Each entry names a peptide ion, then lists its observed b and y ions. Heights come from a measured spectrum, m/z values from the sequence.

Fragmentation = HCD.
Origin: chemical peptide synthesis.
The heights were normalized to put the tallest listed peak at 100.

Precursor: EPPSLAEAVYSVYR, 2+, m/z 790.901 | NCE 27
(175.119,10) (y1),
(338.182,16) (y2),
(524.283,21) (y4),
(677.854,59) (y12++),
(687.346,28) (y5),
(726.380,54) (y13++),
(786.414,19) (y6),
(857.452,35) (y7),
(986.494,49) (y8),
(1057.520,100) (b10),
(1057.531,100) (y9),
(1170.615,17) (y10),
(1257.647,17) (y11),
(1354.700,45) (y12)

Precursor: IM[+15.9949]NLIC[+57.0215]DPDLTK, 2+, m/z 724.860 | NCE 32
(147.113,6) (y1),
(248.160,14) (y2),
(261.127,48) (b2),
(361.245,12) (y3),
(375.170,67) (b3),
(424.695,1) (y7++),
(476.271,3) (y4),
(481.237,1) (y8++),
(488.254,31) (b4),
(573.324,100) (y5),
(601.338,4) (b5),
(668.318,2) (y11++),
(688.351,13) (y6),
(761.368,1) (b6),
(848.382,53) (y7),
(876.395,1) (b7),
(961.466,49) (y8),
(1074.550,13) (y9),
(1088.475,1) (b9),
(1188.593,41) (y10),
(1201.559,1) (b10),
(1335.628,2) (y11)

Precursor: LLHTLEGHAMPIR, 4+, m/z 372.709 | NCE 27
(175.119,35) (y1),
(193.132,6) (y3++),
(288.203,10) (y2),
(301.168,6) (b8+++),
(324.847,3) (b9+++),
(362.700,17) (y6++),
(364.234,11) (b3),
(385.256,100) (y3),
(391.211,26) (y7++),
(421.221,62) (y11+++),
(451.248,26) (b8++),
(455.732,20) (y8++),
(458.915,46) (y12+++),
(465.282,4) (b4),
(486.767,12) (b9++),
(512.274,21) (y9++),
(516.296,40) (y4),
(562.798,58) (y10++),
(587.333,70) (y5),
(631.327,4) (y11++),
(724.392,5) (y6),
(764.430,5) (b7),
(781.414,10) (y7),
(910.456,9) (y8)

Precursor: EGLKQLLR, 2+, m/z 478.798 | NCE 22
(175.119,21) (y1),
(187.071,6) (b2),
(288.203,8) (y2),
(300.155,6) (b3),
(329.224,17) (y5++),
(385.766,15) (y6++),
(401.287,16) (y3),
(414.277,100) (y7++),
(428.250,3) (b4),
(529.346,42) (y4),
(556.309,3) (b5),
(657.441,19) (y5),
(669.393,3) (b6),
(782.477,9) (b7)

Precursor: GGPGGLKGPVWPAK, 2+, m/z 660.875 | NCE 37
(115.050,1) (b2),
(147.113,37) (y1),
(212.103,12) (b3),
(218.150,32) (y2),
(269.124,5) (b4),
(315.203,100) (y3),
(326.146,15) (b5),
(361.203,1) (b9++),
(439.230,17) (b6),
(441.763,1) (y8++),
(501.282,18) (y4),
(503.777,2) (b11++),
(526.816,1) (y10++),
(555.327,1) (y11++),
(567.325,8) (b7),
(603.853,6) (y12++),
(624.346,12) (b8),
(632.364,2) (y13++),
(697.403,5) (y6),
(721.399,2) (b9),
(754.425,14) (y7),
(820.468,29) (b10),
(882.520,10) (y8),
(995.604,2) (y9),
(1006.547,22) (b11),
(1052.625,2) (y10),
(1109.647,4) (y11),
(1174.637,1) (b13)

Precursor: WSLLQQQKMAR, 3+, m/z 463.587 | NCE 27
(175.119,14) (y1),
(246.156,5) (y2),
(253.149,3) (y4++),
(274.119,6) (b2),
(317.179,2) (y5++),
(377.197,11) (y3),
(381.208,5) (y6++),
(445.237,20) (y7++),
(500.287,2) (b4),
(501.779,53) (y8++),
(505.292,8) (y4),
(558.321,55) (y9++),
(601.837,100) (y10++),
(628.345,2) (b5),
(633.350,11) (y5),
(761.409,10) (y6),
(889.467,8) (y7),
(1002.551,2) (y8)

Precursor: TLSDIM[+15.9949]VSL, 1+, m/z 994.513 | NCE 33
(215.139,59) (b2),
(219.134,5) (y2),
(302.171,12) (b3),
(318.202,3) (y3),
(417.198,100) (b4),
(465.238,19) (y4),
(530.282,37) (b5),
(578.322,2) (y5),
(677.317,26) (b6),
(776.386,7) (b7),
(863.418,1) (b8)

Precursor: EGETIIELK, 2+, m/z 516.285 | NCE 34
(147.113,30) (y1),
(187.071,15) (b2),
(260.197,66) (y2),
(308.207,2) (y5++),
(316.114,3) (b3),
(358.731,1) (y6++),
(389.239,36) (y3),
(417.162,1) (b4),
(502.324,100) (y4),
(530.246,1) (b5),
(615.408,37) (y5),
(643.330,1) (b6),
(716.455,31) (y6),
(845.498,6) (y7),
(902.519,8) (y8)

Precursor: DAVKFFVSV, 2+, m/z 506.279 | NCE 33
(118.086,44) (y1),
(187.071,22) (b2),
(205.118,100) (y2),
(286.140,11) (b3),
(304.187,1) (y3),
(354.689,1) (b6++),
(414.235,6) (b4),
(447.740,1) (b8++),
(561.303,21) (b5),
(598.324,1) (y5),
(708.372,39) (b6),
(726.419,9) (y6),
(807.440,12) (b7),
(825.487,5) (y7),
(894.472,3) (b8)

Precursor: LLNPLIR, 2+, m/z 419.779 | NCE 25
(175.119,4) (y1),
(227.175,33) (b2),
(249.674,7) (y4++),
(288.203,2) (y2),
(306.695,9) (y5++),
(341.218,9) (b3),
(363.237,2) (y6++),
(401.287,2) (y3),
(438.271,1) (b4),
(498.340,59) (y4),
(551.355,1) (b5),
(612.383,100) (y5),
(725.467,14) (y6)

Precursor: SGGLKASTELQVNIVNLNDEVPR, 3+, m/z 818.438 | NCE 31
(175.119,29) (y1),
(186.124,15) (y3++),
(272.172,68) (y2),
(371.240,19) (y3),
(416.214,21) (b9++),
(472.756,17) (b10++),
(500.283,29) (y4),
(514.298,11) (b6),
(536.785,49) (b11++),
(586.320,39) (b12++),
(601.330,16) (b7),
(615.310,14) (y5),
(643.341,16) (b13++),
(699.883,18) (b14++),
(729.353,47) (y6),
(831.421,81) (b9),
(842.437,34) (y7),
(944.505,57) (b10),
(956.480,100) (y8),
(1055.548,99) (y9),
(1072.563,33) (b11),
(1282.675,40) (y11)

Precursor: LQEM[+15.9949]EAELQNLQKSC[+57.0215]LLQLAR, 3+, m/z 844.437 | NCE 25
(175.119,8) (y1),
(242.150,95) (b2),
(246.156,7) (y2),
(359.240,6) (y3),
(371.193,26) (b3),
(437.252,1) (y7++),
(480.768,1) (y8++),
(487.299,10) (y4),
(518.228,9) (b4),
(544.816,11) (y9++),
(600.383,8) (y5),
(608.845,7) (y10++),
(647.271,7) (b5),
(665.387,6) (y11++),
(713.467,6) (y6),
(718.308,6) (b6),
(722.409,18) (y12++),
(786.438,21) (y13++),
(829.906,2) (b14++),
(842.980,32) (y14++),
(847.350,8) (b7),
(873.497,7) (y7),
(907.501,30) (y15++),
(909.922,1) (b15++),
(943.020,37) (y16++),
(960.530,18) (y8),
(966.464,2) (b16++),
(1007.541,30) (y17++),
(1023.006,1) (b17++),
(1081.059,33) (y18++),
(1087.035,1) (b18++),
(1145.580,100) (y19++),
(1202.536,2) (b10),
(1209.609,2) (y20++),
(1216.683,5) (y10),
(1315.620,1) (b11),
(1329.767,1) (y11),
(1571.869,1) (y13)